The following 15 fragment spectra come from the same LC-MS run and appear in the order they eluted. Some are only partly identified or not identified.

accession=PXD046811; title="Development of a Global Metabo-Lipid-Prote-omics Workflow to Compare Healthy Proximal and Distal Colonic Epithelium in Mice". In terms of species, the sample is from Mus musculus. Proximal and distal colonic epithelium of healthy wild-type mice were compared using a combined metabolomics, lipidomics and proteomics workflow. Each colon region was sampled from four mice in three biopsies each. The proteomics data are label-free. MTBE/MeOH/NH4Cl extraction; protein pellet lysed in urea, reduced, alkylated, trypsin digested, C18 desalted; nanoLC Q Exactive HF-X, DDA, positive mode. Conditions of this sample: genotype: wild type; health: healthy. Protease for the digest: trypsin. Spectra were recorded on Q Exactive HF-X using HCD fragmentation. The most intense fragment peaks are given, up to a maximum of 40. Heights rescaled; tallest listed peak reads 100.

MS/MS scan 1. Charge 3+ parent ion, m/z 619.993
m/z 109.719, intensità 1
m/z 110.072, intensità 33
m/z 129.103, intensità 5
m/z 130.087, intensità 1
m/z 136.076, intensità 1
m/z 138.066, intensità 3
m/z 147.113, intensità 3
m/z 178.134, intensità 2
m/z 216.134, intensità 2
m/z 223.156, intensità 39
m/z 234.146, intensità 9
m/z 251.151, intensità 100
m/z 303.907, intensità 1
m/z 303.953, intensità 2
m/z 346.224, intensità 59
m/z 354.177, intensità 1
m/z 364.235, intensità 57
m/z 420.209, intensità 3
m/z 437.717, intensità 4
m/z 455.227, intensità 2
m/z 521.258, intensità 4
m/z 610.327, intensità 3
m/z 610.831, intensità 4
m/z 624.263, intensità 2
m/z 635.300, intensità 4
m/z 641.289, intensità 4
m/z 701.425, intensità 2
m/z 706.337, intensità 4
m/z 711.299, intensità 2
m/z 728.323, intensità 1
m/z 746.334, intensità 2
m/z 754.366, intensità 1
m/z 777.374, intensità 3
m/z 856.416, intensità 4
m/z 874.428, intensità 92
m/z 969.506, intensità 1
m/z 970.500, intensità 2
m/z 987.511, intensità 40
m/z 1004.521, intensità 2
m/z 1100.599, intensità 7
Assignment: KKSPSENGGNSAEVLNVK
Estimated confidence: low
Explained peaks:
mz,ion
129.10,b2²⁺
635.30,b13-NH3²⁺
147.11,y1
701.43,y6
754.37,b7-NH3
130.09,y1-NH3
Apparently also in the isolation window: HLIPAANTGESK/2 at m/z 619.33, with y2 234.15, b2 251.15, b3 364.24, y4 420.21, y5 521.26, y7 706.34, y8 777.37, y9 874.43, y10 987.51, b10 1004.52, y11 1100.60

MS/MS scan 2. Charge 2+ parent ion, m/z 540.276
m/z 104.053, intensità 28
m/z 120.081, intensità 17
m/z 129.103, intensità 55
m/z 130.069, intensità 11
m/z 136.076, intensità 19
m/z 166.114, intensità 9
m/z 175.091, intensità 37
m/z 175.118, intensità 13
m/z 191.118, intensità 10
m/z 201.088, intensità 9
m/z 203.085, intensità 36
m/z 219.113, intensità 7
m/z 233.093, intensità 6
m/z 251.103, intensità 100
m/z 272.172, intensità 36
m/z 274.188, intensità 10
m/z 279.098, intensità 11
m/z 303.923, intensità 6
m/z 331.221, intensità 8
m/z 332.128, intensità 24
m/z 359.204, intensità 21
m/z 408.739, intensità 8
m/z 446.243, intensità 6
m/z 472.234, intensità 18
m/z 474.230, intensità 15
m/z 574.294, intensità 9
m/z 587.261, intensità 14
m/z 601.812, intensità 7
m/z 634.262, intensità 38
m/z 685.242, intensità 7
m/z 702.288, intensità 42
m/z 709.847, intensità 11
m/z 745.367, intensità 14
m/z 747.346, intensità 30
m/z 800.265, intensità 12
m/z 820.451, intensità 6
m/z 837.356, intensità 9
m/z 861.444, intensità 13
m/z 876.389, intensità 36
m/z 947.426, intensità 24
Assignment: FASTVQGDVR
Estimated confidence: fairly high
Theoretical neutral mass: 1078.5407 Da
Explained peaks:
mz,ion
120.08,F immonium
175.12,y1
861.44,y8
274.19,y2
191.12,a2
574.29,y5
219.11,b2
Apparently also in the isolation window: MAELC[+57.0215]DSPR/2 at m/z 539.74, with b2 203.09, y2 272.17, b3 332.13, y3 359.20, y4 474.23, y5 634.26, y6 747.35, y7 876.39, y8 947.43

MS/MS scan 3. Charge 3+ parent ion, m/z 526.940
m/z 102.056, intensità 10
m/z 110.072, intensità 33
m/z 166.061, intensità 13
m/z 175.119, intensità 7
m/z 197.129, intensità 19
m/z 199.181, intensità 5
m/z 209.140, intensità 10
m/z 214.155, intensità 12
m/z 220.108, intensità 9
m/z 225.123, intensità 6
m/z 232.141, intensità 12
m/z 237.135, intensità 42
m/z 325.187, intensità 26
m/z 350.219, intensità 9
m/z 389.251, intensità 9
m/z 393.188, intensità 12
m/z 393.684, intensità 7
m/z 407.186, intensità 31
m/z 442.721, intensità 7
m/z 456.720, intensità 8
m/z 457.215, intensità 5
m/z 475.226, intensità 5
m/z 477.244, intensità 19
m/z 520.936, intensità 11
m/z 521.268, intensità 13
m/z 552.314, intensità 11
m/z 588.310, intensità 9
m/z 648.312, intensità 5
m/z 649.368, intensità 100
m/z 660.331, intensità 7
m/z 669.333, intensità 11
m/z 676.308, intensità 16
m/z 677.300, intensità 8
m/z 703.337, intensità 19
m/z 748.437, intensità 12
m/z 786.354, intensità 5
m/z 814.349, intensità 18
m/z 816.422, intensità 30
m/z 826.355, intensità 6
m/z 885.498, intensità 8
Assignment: QLEEGHHVPYITR
Estimated confidence: high
Theoretical neutral mass: 1577.7950 Da
Explained peaks:
mz,ion
649.37,y5
110.07,H immonium
407.19,b7-H2O²⁺
325.19,y5²⁺
197.13,int VP
814.35,b7-NH3
676.31,b6-H2O
521.27,parent-NH3³⁺
748.44,y6
214.16,a2
520.94,parent-H2O³⁺
552.31,y4
669.33,y11²⁺
102.06,E immonium
389.25,y3
456.72,b8-H2O²⁺
885.50,y7
660.33,y11-H2O²⁺
175.12,y1
225.12,b2-NH3
457.22,b8-NH3²⁺
Apparently also in the isolation window: VHIDIGADGR/2 at m/z 526.78, with y2 232.14, b2 237.14, b3 350.22, y5 475.23, y6 588.31, y7 703.34, y8 816.42

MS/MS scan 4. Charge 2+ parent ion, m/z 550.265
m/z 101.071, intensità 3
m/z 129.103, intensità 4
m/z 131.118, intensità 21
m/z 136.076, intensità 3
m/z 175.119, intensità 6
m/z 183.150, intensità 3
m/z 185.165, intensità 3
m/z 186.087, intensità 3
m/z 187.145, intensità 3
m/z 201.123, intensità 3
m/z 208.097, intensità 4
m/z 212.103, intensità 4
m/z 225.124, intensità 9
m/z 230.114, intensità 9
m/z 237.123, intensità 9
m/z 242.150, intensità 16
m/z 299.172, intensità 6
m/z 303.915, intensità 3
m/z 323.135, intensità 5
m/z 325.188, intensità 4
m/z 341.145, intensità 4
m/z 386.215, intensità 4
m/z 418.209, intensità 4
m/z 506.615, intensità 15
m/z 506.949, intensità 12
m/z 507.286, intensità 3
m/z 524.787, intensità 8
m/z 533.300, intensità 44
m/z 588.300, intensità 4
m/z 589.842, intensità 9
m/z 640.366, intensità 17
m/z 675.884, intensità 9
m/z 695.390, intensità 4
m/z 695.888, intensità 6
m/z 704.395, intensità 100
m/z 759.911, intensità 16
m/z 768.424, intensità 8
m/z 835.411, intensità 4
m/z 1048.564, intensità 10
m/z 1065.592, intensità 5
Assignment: TYPNC[+57.0215]FVAK
Estimated confidence: low
Explained peaks:
mz,ion
237.12,a2
835.41,y7
129.10,y1-H2O
418.21,y7²⁺
201.12,y2-NH3
136.08,Y immonium

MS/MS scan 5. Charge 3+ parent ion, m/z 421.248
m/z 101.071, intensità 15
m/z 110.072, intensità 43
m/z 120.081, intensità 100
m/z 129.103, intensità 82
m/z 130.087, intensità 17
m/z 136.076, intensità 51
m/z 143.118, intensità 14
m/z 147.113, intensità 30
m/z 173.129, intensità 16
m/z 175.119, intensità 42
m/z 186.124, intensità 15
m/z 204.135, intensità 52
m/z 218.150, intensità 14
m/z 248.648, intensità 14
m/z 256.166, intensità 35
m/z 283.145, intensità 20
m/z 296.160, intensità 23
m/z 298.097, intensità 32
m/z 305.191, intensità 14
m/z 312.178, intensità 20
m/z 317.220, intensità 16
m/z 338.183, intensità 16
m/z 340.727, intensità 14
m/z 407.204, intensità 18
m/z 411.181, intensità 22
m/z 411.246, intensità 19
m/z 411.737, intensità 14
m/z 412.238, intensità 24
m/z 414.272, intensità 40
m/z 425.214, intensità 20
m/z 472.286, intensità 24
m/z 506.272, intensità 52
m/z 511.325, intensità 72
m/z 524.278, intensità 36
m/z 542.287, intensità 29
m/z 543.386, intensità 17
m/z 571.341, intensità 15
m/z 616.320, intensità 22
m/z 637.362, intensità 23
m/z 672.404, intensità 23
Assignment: SLHSVINPPVAK
Estimated confidence: high
Theoretical neutral mass: 1260.7190 Da
Explained peaks:
mz,ion
129.10,y1-H2O
511.33,y5
506.27,b5-H2O
110.07,H immonium
414.27,y4
524.28,b5
256.17,y5²⁺
147.11,y1
637.36,b6
425.21,b4
407.20,b4-H2O
130.09,y1-NH3
338.18,b3
317.22,y3
173.13,a2
218.15,y2

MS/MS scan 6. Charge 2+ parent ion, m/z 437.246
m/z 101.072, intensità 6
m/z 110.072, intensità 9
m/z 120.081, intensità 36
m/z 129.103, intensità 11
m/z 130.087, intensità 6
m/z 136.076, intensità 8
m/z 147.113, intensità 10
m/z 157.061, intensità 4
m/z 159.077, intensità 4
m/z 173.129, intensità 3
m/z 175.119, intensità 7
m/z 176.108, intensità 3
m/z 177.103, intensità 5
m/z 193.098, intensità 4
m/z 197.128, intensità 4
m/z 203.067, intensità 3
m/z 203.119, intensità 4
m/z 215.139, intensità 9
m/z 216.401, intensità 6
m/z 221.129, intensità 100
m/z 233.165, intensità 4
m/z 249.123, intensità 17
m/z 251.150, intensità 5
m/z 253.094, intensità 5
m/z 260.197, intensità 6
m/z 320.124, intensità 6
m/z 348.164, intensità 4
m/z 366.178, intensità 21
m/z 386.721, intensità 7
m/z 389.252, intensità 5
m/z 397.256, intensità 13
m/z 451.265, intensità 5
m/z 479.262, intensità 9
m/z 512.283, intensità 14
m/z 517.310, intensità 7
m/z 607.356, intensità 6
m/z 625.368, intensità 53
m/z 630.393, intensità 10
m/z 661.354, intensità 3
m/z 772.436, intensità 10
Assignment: TFLDHLK
Estimated confidence: high
Theoretical neutral mass: 872.4756 Da
Explained peaks:
mz,ion
221.13,a2
625.37,y5
120.08,F immonium
366.18,int LDH
249.12,b2
512.28,y4
397.26,y3
129.10,y1-H2O
147.11,y1
772.44,y6
479.26,int LDHL
110.07,H immonium
386.72,y6²⁺
130.09,y1-NH3
607.36,y5-H2O
260.20,y2
251.15,int HL
253.09,int DH

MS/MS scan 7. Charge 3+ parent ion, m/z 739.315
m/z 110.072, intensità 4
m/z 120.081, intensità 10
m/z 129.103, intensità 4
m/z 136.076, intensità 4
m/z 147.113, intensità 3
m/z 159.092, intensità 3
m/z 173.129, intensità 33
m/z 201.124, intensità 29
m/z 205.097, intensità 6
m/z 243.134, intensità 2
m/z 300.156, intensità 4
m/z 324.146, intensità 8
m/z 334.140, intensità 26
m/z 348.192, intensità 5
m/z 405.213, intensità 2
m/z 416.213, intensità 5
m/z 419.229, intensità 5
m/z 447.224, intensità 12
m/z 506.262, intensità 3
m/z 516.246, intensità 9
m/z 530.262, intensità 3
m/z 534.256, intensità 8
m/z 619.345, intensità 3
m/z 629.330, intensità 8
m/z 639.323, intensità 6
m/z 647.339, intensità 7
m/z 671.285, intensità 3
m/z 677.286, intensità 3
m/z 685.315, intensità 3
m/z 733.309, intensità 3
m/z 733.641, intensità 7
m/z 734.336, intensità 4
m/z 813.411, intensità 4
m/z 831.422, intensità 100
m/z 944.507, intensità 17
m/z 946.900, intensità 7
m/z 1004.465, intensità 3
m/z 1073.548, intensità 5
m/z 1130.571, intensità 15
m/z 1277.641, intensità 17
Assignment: WHTGERPFMC[+57.0215]NWSYC[+57.0215]GK
Estimated confidence: low
Explained peaks:
mz,ion
120.08,F immonium
324.15,b2
946.90,y15²⁺
733.64,parent-NH3³⁺
136.08,Y immonium
110.07,H immonium
129.10,y1-H2O
147.11,y1
159.09,W immonium
677.29,y16³⁺
733.31,parent-H2O³⁺
Apparently also in the isolation window: TVFGELPSGGGTVEK/2 at m/z 739.38, with b2 201.12, b3 348.19, b4 405.21, b5 534.26, b6 647.34, b8 831.42, y10 944.51, y11 1073.55, y12 1130.57, y13 1277.64

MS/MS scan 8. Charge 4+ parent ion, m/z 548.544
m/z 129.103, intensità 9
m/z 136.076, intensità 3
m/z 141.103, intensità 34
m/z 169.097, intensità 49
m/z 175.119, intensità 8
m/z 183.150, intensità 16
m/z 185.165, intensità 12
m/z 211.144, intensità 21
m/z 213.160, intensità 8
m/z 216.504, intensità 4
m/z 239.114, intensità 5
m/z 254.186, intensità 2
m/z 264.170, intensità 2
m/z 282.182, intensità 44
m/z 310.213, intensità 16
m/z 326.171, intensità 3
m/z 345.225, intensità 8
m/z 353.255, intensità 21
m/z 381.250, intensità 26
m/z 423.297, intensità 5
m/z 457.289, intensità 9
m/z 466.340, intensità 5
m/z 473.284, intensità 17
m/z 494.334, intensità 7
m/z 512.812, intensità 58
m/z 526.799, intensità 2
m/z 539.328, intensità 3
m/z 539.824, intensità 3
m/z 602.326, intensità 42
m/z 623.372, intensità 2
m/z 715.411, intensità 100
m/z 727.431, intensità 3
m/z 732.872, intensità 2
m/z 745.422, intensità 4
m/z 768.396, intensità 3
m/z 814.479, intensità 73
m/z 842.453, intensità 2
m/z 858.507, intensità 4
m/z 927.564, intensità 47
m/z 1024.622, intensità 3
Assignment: MKNPFAHLAEPLDAAQPGKR
Estimated confidence: fairly high
Theoretical neutral mass: 2190.1368 Da
Explained peaks:
mz,ion
457.29,y4
175.12,y1
727.43,y7
768.40,b14²⁺
842.45,y8
732.87,b13²⁺
526.80,y10²⁺
Apparently also in the isolation window: APLVLEQGLR/2 at m/z 548.33, with b2 169.10, b3 282.18, y3 345.23, b4 381.25, y4 473.28, b5 494.33, y5 602.33, y6 715.41, y7 814.48, y8 927.56, y9 1024.62

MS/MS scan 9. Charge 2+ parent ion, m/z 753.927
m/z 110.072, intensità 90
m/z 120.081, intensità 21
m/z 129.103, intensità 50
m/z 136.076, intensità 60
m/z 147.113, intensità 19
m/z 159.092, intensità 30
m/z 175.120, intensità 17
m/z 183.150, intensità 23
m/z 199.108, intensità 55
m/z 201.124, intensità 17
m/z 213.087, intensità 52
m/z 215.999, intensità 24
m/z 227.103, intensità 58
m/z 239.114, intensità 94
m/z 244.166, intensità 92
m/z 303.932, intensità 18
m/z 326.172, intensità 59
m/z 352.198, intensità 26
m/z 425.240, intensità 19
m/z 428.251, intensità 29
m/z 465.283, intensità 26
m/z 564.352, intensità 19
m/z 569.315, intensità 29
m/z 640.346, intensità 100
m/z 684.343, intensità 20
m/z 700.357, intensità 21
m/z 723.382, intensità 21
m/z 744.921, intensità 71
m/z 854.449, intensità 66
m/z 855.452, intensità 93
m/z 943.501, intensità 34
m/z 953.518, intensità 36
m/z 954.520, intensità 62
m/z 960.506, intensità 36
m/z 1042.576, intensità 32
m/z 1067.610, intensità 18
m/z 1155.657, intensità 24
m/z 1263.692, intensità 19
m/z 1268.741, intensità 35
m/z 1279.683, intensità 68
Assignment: HTIIVSWGGVNVPK
Estimated confidence: fairly high
Theoretical neutral mass: 1505.8354 Da
Explained peaks:
mz,ion
239.11,b2
244.17,y2
110.07,H immonium
744.92,parent-H2O²⁺
129.10,y1-H2O
1268.74,y12
943.50,y9
1042.58,y10
159.09,W immonium
352.20,b3
465.28,b4
1155.66,y11
147.11,y1
564.35,b5
1263.69,b12

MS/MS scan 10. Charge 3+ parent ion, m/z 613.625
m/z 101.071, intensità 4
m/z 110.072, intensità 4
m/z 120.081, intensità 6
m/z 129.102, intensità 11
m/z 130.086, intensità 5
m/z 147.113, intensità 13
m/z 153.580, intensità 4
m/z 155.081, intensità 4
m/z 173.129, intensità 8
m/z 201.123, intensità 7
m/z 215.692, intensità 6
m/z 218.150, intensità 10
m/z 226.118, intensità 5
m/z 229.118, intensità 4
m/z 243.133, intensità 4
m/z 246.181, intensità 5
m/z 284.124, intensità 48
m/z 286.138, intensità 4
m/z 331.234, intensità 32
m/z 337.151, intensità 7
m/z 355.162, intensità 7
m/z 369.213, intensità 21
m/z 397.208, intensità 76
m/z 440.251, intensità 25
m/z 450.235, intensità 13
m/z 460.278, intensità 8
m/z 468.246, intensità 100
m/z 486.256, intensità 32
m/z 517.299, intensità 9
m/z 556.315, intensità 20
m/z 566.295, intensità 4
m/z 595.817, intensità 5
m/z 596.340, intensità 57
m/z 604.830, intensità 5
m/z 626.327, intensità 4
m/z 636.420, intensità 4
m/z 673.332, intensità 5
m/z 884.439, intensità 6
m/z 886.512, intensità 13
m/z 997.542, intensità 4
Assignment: HFELVFM[+15.9949]VM[+15.9949]PEHYK
Estimated confidence: low
Explained peaks:
mz,ion
147.11,y1
129.10,y1-H2O
120.08,F immonium
673.33,y5
130.09,y1-NH3
626.33,b5
110.07,H immonium

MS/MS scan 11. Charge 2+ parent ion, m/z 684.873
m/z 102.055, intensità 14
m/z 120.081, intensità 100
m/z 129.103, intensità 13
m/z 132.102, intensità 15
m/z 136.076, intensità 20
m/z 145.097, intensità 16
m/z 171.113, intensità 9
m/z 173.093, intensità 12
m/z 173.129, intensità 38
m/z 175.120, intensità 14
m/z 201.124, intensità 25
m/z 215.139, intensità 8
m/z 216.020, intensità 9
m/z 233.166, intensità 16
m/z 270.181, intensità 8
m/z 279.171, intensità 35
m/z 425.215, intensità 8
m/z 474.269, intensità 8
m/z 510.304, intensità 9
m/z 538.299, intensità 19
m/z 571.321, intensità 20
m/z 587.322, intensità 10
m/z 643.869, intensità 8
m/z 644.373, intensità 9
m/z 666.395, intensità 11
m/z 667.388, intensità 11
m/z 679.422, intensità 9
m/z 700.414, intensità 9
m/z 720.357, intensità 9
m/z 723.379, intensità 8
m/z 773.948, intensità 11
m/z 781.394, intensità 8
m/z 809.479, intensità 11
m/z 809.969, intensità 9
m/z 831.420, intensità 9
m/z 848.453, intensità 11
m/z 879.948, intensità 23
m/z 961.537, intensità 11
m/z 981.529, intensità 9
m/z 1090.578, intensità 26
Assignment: IGTVKYEGIEFI
Estimated confidence: fairly high
Theoretical neutral mass: 1367.7337 Da
Explained peaks:
mz,ion
120.08,F immonium
279.17,y2
1090.58,b10
136.08,Y immonium
132.10,y1
102.06,E immonium
848.45,b8
961.54,b9
644.37,b6-H2O
831.42,b8-NH3
171.11,b2

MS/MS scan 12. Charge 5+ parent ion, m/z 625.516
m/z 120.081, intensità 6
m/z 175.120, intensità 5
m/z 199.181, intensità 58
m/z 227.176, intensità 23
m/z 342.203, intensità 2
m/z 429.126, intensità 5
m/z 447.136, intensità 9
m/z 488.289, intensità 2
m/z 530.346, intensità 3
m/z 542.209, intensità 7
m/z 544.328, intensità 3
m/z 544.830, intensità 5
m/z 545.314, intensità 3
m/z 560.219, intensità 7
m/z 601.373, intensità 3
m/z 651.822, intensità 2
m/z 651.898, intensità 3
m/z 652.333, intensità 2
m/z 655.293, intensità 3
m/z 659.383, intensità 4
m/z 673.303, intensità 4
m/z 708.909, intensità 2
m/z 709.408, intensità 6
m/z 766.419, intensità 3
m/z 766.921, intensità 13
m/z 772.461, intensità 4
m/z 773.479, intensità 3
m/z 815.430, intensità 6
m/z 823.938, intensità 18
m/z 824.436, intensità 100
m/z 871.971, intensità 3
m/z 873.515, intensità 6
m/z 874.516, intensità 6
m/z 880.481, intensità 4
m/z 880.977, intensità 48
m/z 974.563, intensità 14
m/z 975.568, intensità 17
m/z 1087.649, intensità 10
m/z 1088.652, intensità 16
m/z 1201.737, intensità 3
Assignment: KKDSEIFYQFTSFLSPGVIYHC[+57.0215]DLTK
Estimated confidence: low
Explained peaks:
mz,ion
120.08,F immonium
651.82,y11²⁺
Apparently also in the isolation window: ILDDDTIITTLENLKR/3 at m/z 625.02, with y1 175.12, b2 227.18, b3 342.20, y5 659.38, b6 673.30, y7 873.52, y8 974.56, y9 1087.65

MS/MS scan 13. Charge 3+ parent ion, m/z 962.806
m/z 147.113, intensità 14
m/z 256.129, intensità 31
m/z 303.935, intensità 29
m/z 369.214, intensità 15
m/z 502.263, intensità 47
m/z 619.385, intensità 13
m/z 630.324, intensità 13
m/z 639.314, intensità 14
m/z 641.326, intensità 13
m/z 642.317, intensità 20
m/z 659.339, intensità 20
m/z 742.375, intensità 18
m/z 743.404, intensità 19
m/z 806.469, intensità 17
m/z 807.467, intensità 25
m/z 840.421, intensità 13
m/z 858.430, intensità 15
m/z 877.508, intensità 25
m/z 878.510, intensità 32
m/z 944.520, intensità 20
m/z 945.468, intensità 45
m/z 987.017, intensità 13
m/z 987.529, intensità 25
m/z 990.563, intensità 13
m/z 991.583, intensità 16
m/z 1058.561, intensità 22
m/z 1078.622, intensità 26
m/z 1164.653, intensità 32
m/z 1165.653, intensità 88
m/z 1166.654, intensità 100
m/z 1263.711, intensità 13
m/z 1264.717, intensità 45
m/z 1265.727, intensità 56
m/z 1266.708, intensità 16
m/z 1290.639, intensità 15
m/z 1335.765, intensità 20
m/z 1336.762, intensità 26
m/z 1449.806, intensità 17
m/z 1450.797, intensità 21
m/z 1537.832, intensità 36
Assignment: SVHSDILSLENQC[+57.0215]LTMLSDLQPTER
Estimated confidence: fairly high
Theoretical neutral mass: 2885.3899 Da
Explained peaks:
mz,ion
502.26,y4
945.47,y8
1058.56,y9
743.40,y6
858.43,y7
1290.64,y11
639.31,b6
840.42,y7-H2O
630.32,y5
Apparently also in the isolation window: ATTLSNAVSSLASTGLSLTK/2 at m/z 961.53, with y1 147.11, b7 659.34, y8 806.47, y9 877.51, y12 1164.65

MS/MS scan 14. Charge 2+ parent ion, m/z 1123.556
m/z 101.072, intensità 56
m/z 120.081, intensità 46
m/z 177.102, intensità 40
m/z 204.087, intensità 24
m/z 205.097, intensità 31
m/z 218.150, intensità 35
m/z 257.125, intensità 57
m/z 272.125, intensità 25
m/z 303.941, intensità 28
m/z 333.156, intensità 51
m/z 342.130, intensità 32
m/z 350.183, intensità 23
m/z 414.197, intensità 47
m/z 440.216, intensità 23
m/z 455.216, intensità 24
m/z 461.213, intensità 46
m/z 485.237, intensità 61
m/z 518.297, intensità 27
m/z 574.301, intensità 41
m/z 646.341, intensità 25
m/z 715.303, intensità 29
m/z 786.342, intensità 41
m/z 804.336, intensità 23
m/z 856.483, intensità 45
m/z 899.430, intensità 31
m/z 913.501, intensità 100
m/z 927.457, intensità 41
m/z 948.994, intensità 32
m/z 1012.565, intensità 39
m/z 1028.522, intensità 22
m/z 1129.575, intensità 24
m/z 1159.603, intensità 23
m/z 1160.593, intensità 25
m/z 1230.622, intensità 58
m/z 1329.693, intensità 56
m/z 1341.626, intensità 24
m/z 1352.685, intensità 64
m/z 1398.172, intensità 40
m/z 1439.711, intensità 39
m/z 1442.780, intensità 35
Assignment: DFSPEDIIVTTFNNHIEVR
Estimated confidence: fairly high
Theoretical neutral mass: 2245.1015 Da
Explained peaks:
mz,ion
1230.62,y10
1329.69,y11
120.08,F immonium
786.34,b7-H2O
1442.78,y12
948.99,y16²⁺
342.13,int PED
455.22,int PEDI
1129.58,y9
804.34,b7
1028.52,y8

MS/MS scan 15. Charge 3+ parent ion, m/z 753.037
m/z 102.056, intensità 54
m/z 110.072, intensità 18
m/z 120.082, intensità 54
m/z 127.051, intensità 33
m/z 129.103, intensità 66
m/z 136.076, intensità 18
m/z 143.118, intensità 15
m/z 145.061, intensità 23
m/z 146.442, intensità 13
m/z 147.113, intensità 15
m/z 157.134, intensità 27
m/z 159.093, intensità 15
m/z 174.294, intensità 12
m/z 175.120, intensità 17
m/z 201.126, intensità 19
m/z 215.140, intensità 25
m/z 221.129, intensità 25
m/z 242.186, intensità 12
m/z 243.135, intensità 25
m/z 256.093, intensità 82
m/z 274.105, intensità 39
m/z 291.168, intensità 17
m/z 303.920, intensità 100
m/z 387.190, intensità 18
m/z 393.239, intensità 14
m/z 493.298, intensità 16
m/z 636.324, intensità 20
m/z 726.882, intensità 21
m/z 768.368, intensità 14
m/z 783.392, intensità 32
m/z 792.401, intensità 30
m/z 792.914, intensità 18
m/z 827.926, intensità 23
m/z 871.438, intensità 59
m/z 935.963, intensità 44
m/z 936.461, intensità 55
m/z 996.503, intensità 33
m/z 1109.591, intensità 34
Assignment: GSELESAMETLINVFHAHSGK
Estimated confidence: high
Theoretical neutral mass: 2256.0845 Da
Explained peaks:
mz,ion
256.09,b3-H2O
129.10,y1-H2O
871.44,y16²⁺
936.46,y17²⁺ M+1
102.06,E immonium
120.08,F immonium
935.96,y17²⁺
274.11,b3
1109.59,y10
996.50,y9
127.05,b2-H2O
783.39,y7
792.40,y14²⁺
215.14,int TL
243.14,int EL
827.93,y15²⁺
145.06,b2
726.88,y13²⁺
636.32,y6
110.07,H immonium
387.19,b4
291.17,y3
147.11,y1